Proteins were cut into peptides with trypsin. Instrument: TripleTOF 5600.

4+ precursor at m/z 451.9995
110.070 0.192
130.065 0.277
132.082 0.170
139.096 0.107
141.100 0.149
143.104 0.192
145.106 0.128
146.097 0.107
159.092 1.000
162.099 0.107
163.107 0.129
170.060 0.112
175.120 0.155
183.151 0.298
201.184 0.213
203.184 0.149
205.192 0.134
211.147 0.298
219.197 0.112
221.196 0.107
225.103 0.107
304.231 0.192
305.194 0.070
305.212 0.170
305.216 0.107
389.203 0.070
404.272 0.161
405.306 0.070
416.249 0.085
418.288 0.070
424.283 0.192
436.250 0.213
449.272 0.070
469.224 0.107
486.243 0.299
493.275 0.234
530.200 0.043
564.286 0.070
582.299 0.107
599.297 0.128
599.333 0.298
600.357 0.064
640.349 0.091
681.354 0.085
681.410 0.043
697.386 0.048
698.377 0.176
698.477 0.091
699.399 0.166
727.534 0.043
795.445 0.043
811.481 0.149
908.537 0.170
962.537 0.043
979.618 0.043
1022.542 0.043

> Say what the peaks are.
175.120 is y1+, 486.243 is y4+, 599.333 is y5+, 811.481 is y7+, 908.537 is y8+, 436.250 is b1+, 493.275 is b2+, 640.349 is b3+, 469.224 is y4-NH3+, 582.299 is y5-NH3+, 962.537 is y9-NH3+, 110.070 is imm H, 159.092 is imm W, 305.212 is cleaved tag

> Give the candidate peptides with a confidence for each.
[iTRAQ8plex]-MGFWAPLVLSHSR
Confidence: 99%
Also possible: none found